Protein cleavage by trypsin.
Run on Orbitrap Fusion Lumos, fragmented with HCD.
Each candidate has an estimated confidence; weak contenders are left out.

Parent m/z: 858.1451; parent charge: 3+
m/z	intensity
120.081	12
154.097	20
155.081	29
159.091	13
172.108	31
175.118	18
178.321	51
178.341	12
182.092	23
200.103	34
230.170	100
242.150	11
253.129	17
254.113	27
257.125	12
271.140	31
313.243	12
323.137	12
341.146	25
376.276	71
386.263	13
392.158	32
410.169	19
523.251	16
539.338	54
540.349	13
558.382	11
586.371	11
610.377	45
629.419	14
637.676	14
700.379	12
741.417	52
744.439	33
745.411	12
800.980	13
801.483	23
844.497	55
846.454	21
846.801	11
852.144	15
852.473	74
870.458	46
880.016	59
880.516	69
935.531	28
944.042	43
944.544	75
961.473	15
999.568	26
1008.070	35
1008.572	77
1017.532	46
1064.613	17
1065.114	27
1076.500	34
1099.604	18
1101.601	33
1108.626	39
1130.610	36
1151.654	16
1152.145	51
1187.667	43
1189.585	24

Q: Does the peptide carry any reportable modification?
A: Yes. Present: a TMT 6/10/11-plex tag on K12 and a TMT 6/10/11-plex tag on K19.

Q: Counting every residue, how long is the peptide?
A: 19 residues in total.

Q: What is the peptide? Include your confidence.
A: QAASSLQQASLK[TMT6plex]LFEMAYK[TMT6plex] - very high

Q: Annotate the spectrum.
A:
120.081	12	imm(F)
154.097	20	n/a
155.081	29	n/a
159.091	13	n/a
172.108	31	a2
175.118	18	n/a
178.321	51	n/a
178.341	12	n/a
182.092	23	b2-H2O
200.103	34	b2
230.170	100	intact tag
242.150	11	internal LQ
253.129	17	b3-H2O
254.113	27	b3-NH3
257.125	12	internal QQ
271.140	31	b3
313.243	12	n/a
323.137	12	n/a
341.146	25	b4-NH3
376.276	71	y1
386.263	13	n/a
392.158	32	n/a
410.169	19	n/a
523.251	16	n/a
539.338	54	y2
540.349	13	n/a
558.382	11	internal SLK[TMT6plex]
586.371	11	n/a
610.377	45	y3
629.419	14	internal ASLK[TMT6plex]
637.676	14	n/a
700.379	12	n/a
741.417	52	y4
744.439	33	y8++
745.411	12	n/a
800.980	13	y9++
801.483	23	y9++ 13C
844.497	55	y10++
846.454	21	n/a
846.801	11	n/a
852.144	15	precursor-H2O+++
852.473	74	precursor-NH3+++
870.458	46	y5
880.016	59	y11++
880.516	69	y11++ 13C
935.531	28	y12-NH3++
944.042	43	y12++
944.544	75	y12++ 13C
961.473	15	n/a
999.568	26	y13-NH3++
1008.070	35	y13++
1008.572	77	y13++ 13C
1017.532	46	y6
1064.613	17	y14++
1065.114	27	y14++ 13C
1076.500	34	n/a
1099.604	18	n/a
1101.601	33	n/a
1108.626	39	n/a
1130.610	36	y7
1151.654	16	y16++
1152.145	51	n/a
1187.667	43	n/a
1189.585	24	n/a